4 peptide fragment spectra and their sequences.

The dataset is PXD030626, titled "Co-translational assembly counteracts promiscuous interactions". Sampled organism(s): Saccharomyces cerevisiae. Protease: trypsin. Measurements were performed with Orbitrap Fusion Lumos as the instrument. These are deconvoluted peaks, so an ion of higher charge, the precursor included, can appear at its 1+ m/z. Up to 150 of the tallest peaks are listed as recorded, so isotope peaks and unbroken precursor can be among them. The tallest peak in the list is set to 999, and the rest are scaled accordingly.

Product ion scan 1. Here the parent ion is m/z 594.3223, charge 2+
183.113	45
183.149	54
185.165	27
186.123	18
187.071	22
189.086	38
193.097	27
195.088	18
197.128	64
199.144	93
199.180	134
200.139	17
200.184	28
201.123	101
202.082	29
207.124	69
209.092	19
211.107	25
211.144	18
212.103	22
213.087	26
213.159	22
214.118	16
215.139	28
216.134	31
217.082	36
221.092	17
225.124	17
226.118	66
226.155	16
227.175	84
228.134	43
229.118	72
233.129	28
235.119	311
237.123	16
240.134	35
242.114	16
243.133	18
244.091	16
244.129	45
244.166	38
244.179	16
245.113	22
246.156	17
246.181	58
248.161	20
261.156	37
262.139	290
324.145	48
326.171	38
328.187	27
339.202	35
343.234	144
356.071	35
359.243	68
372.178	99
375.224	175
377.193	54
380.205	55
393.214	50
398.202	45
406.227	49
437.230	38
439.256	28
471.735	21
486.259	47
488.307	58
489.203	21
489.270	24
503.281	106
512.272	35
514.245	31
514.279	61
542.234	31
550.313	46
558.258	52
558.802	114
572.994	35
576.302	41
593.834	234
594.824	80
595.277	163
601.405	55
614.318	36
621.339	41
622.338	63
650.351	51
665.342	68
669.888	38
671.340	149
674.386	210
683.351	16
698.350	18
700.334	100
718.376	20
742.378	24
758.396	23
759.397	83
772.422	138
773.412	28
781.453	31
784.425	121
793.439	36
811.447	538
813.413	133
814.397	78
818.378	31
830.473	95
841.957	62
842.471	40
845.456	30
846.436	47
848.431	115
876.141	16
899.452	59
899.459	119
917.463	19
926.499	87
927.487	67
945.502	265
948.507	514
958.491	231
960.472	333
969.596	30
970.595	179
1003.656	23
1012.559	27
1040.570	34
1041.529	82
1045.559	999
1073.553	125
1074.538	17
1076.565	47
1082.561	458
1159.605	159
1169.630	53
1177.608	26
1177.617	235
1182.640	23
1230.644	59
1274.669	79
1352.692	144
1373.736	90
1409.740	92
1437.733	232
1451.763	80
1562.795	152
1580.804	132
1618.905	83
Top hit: AAPHHWLLDK
Reliability: 99%
Modified residues: none; Formula: C56H82N16O13; Precursor mass error: +4.5 ppm; Backbone bonds with an ion: 9 of 9; Peptide ends: one end was not made by the enzyme
Interpreted peaks:
262.139: y2
375.224: y3
488.307: y4
674.386: y5
811.447: y6
406.227: y6++
948.507: y7
1045.559: y8
558.802: y9++
240.134: b3
377.193: b4
700.334: b6
813.413: b7
926.499: b8
1041.529: b9
244.129: y2-H2O
245.113: y2-NH3
793.439: y6-H2O
514.279: y8-H2O++
398.202: b7-H2O++
372.178: internal PHH
437.230: internal HWL
550.313: internal HWLL
558.258: internal PHHW
671.340: internal PHHWL
784.425: internal PHHWLL

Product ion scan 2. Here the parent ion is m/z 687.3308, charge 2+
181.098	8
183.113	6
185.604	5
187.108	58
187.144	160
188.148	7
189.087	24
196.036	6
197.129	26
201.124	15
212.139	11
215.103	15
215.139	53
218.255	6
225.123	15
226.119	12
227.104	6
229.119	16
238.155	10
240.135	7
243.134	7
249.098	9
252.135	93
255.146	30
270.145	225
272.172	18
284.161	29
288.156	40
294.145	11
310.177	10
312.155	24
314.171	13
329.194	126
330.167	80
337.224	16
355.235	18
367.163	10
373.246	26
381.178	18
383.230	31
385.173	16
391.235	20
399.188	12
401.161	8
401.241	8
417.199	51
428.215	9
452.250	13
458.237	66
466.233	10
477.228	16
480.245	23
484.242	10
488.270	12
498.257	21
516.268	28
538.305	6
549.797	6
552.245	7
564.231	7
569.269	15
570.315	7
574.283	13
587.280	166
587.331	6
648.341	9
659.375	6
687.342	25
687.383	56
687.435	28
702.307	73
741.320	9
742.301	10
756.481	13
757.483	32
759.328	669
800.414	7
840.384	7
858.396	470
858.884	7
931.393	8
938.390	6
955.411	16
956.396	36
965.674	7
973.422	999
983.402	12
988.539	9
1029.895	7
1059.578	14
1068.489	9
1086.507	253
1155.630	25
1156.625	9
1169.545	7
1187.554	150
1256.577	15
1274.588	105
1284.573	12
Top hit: VSTIDVGDEEGPR
Reliability: 99%
Modified residues: none; Formula: C56H92N16O24; Precursor mass error: +0.0 ppm; Backbone bonds with an ion: 11 of 12; Peptide ends: one end was not made by the enzyme
Interpreted peaks:
272.172: y2
329.194: y3
458.237: y4
587.280: y5
702.307: y6
759.328: y7
858.396: y8
973.422: y9
1086.507: y10
1187.554: y11
1274.588: y12
187.108: b2
288.156: b3
401.241: b4
516.268: b5
255.146: y2-NH3
569.269: y5-H2O
741.320: y7-H2O
742.301: y7-NH3
840.384: y8-H2O
955.411: y9-H2O
956.396: y9-NH3
1068.489: y10-H2O
1169.545: y11-H2O
1256.577: y12-H2O
270.145: b3-H2O
383.230: b4-H2O
498.257: b5-H2O
373.246: a4
488.270: a5
187.144: internal TI-CO
189.087: internal ST
197.129: internal TI-H2O
201.124: internal ID-CO
215.103: internal DV
215.139: internal TI
229.119: internal ID
312.155: internal TID-H2O
330.167: internal TID
417.199: internal STID
188.148: internal TI-CO isotope

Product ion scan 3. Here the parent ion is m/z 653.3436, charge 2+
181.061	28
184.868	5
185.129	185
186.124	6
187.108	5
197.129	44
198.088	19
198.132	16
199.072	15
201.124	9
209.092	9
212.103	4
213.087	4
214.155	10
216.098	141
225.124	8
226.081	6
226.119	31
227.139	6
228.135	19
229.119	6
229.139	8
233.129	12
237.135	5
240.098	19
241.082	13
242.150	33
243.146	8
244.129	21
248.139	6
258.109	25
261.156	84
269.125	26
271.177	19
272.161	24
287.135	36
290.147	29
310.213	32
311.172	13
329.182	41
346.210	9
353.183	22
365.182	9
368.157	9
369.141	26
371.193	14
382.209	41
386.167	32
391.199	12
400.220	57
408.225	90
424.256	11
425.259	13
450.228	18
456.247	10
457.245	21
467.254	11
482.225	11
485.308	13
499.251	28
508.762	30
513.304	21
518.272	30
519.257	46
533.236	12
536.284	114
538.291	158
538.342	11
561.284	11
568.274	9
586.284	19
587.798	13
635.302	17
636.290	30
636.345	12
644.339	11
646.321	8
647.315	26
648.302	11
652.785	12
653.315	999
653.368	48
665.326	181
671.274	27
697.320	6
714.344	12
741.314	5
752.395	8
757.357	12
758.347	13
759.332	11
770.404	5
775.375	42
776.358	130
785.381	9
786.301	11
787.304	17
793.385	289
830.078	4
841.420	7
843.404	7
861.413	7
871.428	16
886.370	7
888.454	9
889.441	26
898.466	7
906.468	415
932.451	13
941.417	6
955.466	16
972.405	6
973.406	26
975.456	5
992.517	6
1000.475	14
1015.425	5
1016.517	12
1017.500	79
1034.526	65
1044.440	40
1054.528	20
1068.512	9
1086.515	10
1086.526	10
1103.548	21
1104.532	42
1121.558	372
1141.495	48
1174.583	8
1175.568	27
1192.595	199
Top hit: IASQLQEQFNK
Reliability: 99%
Modified residues: none; Formula: C57H92N16O19; Precursor mass error: +0.1 ppm; Backbone bonds with an ion: 9 of 10; Peptide ends: one end was not made by the enzyme
Interpreted peaks:
261.156: y2
408.225: y3
536.284: y4
665.326: y5
793.385: y6
906.468: y7
1034.526: y8
1121.558: y9
561.284: y9++
1192.595: y10
185.129: b2
272.161: b3
400.220: b4
513.304: b5
770.404: b7
898.466: b8
243.146: y2-H2O
244.129: y2-NH3
391.199: y3-NH3
518.272: y4-H2O
519.257: y4-NH3
647.315: y5-H2O
648.302: y5-NH3
775.375: y6-H2O
776.358: y6-NH3
888.454: y7-H2O
889.441: y7-NH3
1016.517: y8-H2O
1017.500: y8-NH3
508.762: y8-H2O++
1103.548: y9-H2O
1104.532: y9-NH3
1174.583: y10-H2O
1175.568: y10-NH3
587.798: y10-H2O++
382.209: b4-H2O
752.395: b7-H2O
485.308: a5
644.339: precursor-H2O++
198.088: internal SQ-H2O
214.155: internal QL-CO
216.098: internal SQ
240.098: internal QE-H2O
242.150: internal QL
258.109: internal QE
269.125: internal ASQ-H2O
287.135: internal ASQ
311.172: internal SQL-H2O
329.182: internal SQL
353.183: internal LQE-H2O
368.157: internal QEQ-H2O
371.193: internal LQE
386.167: internal QEQ
499.251: internal QLQE
533.236: internal QEQF

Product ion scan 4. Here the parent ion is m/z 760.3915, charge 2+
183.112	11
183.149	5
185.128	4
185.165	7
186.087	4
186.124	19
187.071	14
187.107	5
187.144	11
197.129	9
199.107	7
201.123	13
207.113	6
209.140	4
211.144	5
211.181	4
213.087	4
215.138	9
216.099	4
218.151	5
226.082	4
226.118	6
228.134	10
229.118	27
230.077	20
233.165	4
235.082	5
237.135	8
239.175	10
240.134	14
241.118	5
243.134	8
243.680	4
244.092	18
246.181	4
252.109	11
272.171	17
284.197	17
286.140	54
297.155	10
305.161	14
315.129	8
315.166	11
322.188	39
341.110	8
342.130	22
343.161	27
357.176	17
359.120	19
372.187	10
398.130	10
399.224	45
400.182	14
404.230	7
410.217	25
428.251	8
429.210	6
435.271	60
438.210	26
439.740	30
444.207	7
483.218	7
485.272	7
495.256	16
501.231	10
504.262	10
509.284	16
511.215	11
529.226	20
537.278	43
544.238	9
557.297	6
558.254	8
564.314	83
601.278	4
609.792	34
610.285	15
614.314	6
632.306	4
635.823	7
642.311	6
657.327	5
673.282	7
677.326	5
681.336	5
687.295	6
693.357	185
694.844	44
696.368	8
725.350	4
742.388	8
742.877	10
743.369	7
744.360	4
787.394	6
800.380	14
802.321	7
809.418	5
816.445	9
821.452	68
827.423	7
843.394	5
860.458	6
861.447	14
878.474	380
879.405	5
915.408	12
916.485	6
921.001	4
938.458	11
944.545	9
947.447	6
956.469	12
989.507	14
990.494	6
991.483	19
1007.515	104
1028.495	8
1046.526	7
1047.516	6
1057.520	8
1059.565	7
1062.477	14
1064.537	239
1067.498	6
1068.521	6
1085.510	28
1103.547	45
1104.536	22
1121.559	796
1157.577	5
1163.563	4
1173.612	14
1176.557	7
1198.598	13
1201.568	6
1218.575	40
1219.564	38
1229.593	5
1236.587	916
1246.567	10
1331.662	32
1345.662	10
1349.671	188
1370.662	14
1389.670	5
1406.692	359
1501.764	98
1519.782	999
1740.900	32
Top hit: LGIDGGEGKEELFR
Reliability: 99%
Modified residues: none; Formula: C66H106N18O23; Precursor mass error: +0.4 ppm; Backbone bonds with an ion: 13 of 13; Peptide ends: one end was not made by the enzyme
Interpreted peaks:
322.188: y2
435.271: y3
564.314: y4
693.357: y5
821.452: y6
878.474: y7
439.740: y7++
1007.515: y8
504.262: y8++
1064.537: y9
1121.559: y10
1236.587: y11
1349.671: y12
1406.692: y13
284.197: b3
399.224: b4
642.311: b7
827.423: b9
956.469: b10
1085.510: b11
1198.598: b12
1345.662: b13
305.161: y2-NH3
860.458: y7-H2O
861.447: y7-NH3
989.507: y8-H2O
990.494: y8-NH3
1046.526: y9-H2O
1047.516: y9-NH3
1103.547: y10-H2O
1104.536: y10-NH3
1218.575: y11-H2O
609.792: y11-H2O++
610.285: y11-NH3++
1331.662: y12-H2O
1389.670: y13-NH3
694.844: y13-H2O++
495.256: b6-H2O
809.418: b9-H2O
938.458: b10-H2O
1067.498: b11-H2O
614.314: a7
1057.520: a11
1519.782: precursor
186.124: internal GK
187.071: internal GE
201.123: internal ID-CO
215.138: internal EL-CO
226.082: internal GGE-H2O
229.118: internal ID
230.077: internal DGG
243.134: internal EL
244.092: internal GGE
286.140: internal GID
297.155: internal EGK-H2O
315.166: internal EGK
343.161: internal GIDG
359.120: internal DGGE
372.187: internal GEGK
444.207: internal EGKE